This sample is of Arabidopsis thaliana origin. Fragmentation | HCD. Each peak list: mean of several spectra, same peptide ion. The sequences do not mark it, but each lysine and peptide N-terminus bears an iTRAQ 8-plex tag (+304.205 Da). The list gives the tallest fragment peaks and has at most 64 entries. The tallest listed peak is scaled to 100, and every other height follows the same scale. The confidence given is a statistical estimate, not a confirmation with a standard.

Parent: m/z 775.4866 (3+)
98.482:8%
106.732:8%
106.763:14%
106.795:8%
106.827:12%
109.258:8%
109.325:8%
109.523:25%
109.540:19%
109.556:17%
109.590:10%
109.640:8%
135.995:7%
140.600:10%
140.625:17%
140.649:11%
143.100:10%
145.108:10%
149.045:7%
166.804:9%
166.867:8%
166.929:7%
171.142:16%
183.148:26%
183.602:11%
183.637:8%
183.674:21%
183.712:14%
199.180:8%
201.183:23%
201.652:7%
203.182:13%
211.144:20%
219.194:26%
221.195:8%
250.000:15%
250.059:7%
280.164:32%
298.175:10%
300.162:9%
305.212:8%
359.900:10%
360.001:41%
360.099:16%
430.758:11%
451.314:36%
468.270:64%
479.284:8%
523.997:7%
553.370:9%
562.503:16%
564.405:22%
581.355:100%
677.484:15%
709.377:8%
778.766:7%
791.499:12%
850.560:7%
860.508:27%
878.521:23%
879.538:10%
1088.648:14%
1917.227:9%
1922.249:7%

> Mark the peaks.
451.314 (y1) | 564.405 (y2) | 677.484 (y3) | 468.270 (b1) | 581.355 (b2) | 791.499 (b4) | 878.521 (b5) | 1088.648 (b7) | 860.508 (b5-H2O) | 553.370 (a2) | 280.164 (PLS-H2O internal) | 298.175 (PLS internal) | 305.212 (tag ion) | 879.538 (b5 isotope)

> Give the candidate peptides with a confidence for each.
YIPLSPILEGFIILK (0.99)

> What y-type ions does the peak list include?
y1, y2 and y3.